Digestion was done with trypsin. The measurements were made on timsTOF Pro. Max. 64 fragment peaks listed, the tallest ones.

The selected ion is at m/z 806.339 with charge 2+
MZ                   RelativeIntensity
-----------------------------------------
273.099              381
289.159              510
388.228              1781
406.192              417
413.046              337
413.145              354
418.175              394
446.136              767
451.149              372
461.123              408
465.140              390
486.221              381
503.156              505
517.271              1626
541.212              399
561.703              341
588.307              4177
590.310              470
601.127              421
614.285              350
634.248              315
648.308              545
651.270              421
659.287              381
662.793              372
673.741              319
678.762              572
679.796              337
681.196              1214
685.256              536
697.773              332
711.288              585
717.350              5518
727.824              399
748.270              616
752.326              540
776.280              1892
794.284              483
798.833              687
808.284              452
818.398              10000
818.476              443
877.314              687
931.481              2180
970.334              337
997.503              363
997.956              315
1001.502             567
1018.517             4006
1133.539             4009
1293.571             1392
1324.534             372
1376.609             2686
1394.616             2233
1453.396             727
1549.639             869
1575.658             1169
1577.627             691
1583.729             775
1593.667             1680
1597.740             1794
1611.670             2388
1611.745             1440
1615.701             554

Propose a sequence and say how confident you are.
GC[Carbamidomethyl]TC[Carbamidomethyl]DSLTEAEVNR
How sure: confident

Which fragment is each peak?
289.159 y(2), 388.228 y(3), 461.123 b(4)-H2O, 517.271 y(4), 588.307 y(5), 681.196 b(6), 717.350 y(6), 794.284 b(7), 818.398 y(7), 877.314 b(8)-H2O, 931.481 y(8), 1018.517 y(9), 1133.539 y(10), 1293.571 y(11), 1376.609 y(12)-H2O, 1394.616 y(12), 1611.670 precursor

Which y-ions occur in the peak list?
y2, y3, y4, y5, y6, y7, y8, y9, y10, y11 and y12.

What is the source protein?
Venom phosphodiesterase 2-like isoform X1 (LOC113063407, A0A6P6LYJ7, Carassius auratus), residues 616 to 629 (not unique: other genes encoding it, 14).